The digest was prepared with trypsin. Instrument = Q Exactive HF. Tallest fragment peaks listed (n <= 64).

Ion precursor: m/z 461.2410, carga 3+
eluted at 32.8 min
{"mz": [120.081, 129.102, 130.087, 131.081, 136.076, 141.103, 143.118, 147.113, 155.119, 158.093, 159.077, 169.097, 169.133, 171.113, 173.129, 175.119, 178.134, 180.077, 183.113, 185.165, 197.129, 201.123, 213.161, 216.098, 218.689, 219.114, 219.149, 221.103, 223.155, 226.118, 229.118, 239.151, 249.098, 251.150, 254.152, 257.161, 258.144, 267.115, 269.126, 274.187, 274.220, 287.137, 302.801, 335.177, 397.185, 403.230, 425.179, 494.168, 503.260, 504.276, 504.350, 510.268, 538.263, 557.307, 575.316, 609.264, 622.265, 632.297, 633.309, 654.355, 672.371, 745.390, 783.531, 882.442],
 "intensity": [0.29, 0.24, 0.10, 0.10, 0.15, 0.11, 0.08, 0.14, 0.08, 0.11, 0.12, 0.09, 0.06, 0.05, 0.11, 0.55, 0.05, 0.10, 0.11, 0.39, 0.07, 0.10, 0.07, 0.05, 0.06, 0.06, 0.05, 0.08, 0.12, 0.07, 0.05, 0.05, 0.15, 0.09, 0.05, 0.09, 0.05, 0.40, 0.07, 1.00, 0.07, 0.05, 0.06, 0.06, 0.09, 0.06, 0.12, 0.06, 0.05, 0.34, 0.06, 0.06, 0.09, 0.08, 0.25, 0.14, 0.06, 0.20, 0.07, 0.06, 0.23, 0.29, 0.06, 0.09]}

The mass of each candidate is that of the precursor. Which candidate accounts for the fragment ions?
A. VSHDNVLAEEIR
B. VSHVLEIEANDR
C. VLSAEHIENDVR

Pick C, VLSAEHIENDVR. Looking at matched b and y ions, we get 1 for A, 1 for B and 7 for C.

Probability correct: 0.99
Peak assignments: 175.12 y1 | 274.19 y2 | 503.26 y4 | 632.30 y5 | 745.39 y6 | 882.44 y7 | 213.16 b2 | 158.09 y1-17 | 257.16 y2-17 | 633.31 y11-17^2 | 185.17 a2 | 425.18 int SAEH